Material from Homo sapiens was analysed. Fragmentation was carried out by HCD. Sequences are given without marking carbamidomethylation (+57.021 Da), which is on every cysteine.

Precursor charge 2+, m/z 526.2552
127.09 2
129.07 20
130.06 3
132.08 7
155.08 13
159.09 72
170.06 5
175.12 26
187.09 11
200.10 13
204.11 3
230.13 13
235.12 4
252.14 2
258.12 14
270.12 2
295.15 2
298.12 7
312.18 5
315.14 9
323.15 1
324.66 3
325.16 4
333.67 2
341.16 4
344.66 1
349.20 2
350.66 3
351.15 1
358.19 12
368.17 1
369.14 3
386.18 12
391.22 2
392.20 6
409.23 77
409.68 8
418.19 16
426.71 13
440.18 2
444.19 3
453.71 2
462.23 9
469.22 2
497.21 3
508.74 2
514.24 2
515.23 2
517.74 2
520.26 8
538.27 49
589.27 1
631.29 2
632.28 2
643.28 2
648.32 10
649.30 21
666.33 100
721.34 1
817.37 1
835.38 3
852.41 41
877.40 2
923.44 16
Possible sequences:
  GAAWQEPHR	very high
Modifications: none | Formula: C46H66N16O13 | Theoretical neutral mass: 1050.4995 Da | Precursor error: -3.5 ppm | Organism: Homo sapiens | Precursor neutral mass: 1050.496 Da | Order taken from the database: G1-A2
Annotated peaks: y5 at 666.33, y3 at 409.23, W immonium at 159.09, y4 at 538.27, y6 at 852.41, y1 at 175.12, y5-NH3 at 649.30, b2 at 129.07, y6-NH3++ at 418.19, y7 at 923.44, int(AW) at 258.12, y6++ at 426.71, int(AW-CO) at 230.13, b3 at 200.10, b4 at 386.18, a4 at 358.19, y5-H2O at 648.32, y7++ at 462.23, int(WQ) at 315.14, y4-H2O at 520.26, y3-NH3 at 392.20, y2 at 312.18, int(PH) at 235.12, y5-NH3++ at 325.16, y5-H2O++ at 324.66, int(WQE) at 444.19, b5-NH3 at 497.21, y6-NH3 at 835.38, int(AWQE) at 515.23, y3-H2O at 391.22, y7-NH3++ at 453.71, y5++ at 333.67, b6 at 643.28, b5 at 514.24, y2-NH3 at 295.15, parent-NH3++ at 517.74, b8 at 877.40, b4-H2O at 368.17